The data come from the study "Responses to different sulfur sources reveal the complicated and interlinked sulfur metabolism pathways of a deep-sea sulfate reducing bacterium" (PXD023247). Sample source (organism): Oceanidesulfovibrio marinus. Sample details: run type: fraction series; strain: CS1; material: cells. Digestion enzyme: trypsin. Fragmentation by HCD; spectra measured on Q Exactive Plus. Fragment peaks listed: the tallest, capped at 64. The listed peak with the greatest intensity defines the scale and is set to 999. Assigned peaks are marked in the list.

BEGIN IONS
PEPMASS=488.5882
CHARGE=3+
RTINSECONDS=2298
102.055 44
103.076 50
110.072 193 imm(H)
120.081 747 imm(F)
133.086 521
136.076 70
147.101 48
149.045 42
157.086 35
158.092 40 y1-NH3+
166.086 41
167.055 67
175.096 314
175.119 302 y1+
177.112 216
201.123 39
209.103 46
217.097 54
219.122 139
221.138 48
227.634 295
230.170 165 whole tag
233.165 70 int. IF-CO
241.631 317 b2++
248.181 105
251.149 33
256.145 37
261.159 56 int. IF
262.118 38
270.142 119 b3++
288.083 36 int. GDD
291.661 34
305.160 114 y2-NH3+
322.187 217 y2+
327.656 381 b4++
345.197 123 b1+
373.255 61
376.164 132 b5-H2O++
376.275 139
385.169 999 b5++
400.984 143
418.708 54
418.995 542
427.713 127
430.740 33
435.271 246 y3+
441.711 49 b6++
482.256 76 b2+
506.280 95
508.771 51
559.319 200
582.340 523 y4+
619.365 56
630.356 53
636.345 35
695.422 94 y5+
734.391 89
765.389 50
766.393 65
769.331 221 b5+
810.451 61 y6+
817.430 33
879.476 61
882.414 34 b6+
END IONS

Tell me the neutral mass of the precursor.
1462.743 Da, from (m/z − 1.00728) × 3.

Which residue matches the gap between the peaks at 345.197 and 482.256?
Between the peaks lies a gap of 137.059, matching histidine (H), for which the residue mass is 137.059.

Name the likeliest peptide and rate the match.
[TMT6plex]-DHGDDIFIFR
Confidence in the match: very strong, 99%

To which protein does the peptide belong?
DNA polymerase I (E8L03_15100, A0ABX6NIY4), residues 240 to 249 (other genes whose proteins hold it: 1).

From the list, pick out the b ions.
b1, b2, b3, b4, b5 and b6.